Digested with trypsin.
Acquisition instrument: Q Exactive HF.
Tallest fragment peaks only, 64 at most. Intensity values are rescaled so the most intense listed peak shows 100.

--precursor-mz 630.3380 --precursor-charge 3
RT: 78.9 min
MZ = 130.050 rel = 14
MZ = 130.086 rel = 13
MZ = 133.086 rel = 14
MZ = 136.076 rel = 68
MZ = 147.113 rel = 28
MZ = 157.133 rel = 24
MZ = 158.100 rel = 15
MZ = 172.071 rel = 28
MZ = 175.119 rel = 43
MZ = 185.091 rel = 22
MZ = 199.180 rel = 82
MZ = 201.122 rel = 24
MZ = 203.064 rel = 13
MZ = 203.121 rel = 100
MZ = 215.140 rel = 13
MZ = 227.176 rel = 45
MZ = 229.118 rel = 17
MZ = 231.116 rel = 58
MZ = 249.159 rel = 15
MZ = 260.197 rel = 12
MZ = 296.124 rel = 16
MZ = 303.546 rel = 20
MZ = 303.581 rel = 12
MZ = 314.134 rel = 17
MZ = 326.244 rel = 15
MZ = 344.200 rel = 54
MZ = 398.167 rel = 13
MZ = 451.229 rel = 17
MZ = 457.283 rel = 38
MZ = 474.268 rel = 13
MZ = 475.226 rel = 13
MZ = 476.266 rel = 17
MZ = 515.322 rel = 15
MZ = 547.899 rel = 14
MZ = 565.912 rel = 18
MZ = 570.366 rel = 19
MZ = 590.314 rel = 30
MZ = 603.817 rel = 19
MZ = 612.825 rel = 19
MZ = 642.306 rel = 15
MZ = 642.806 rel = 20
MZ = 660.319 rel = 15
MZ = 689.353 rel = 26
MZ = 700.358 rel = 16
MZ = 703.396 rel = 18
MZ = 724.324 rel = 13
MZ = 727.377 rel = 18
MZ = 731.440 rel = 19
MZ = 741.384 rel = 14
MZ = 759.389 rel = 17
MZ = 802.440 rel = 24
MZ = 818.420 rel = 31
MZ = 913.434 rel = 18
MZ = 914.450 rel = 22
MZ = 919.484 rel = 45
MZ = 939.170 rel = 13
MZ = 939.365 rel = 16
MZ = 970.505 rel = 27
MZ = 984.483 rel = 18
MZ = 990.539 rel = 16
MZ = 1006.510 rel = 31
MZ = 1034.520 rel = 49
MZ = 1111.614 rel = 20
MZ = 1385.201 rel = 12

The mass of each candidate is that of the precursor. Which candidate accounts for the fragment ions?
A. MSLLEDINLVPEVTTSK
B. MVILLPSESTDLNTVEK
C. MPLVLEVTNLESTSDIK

Pick B, MVILLPSESTDLNTVEK. b and y ions matched in the spectrum: 1 for A, 12 for B and 4 for C.

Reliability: 0.99
Marked peaks:
* 203.121 = a2+
* 231.116 = b2+
* 344.200 = b3+
* 919.484 = y8+
* 457.283 = b4+
* 1006.510 = y9+
* 818.420 = y7+
* 590.314 = y5+
* 147.113 = y1+
* 570.366 = b5+
* 703.396 = y6+
* 451.229 = y8-H2O++
* 314.134 = PSE internal
* 476.266 = y4+
* 296.124 = PSE-H2O internal
* 660.319 = y12++
* 326.244 = VIL internal
* 130.086 = y1-NH3+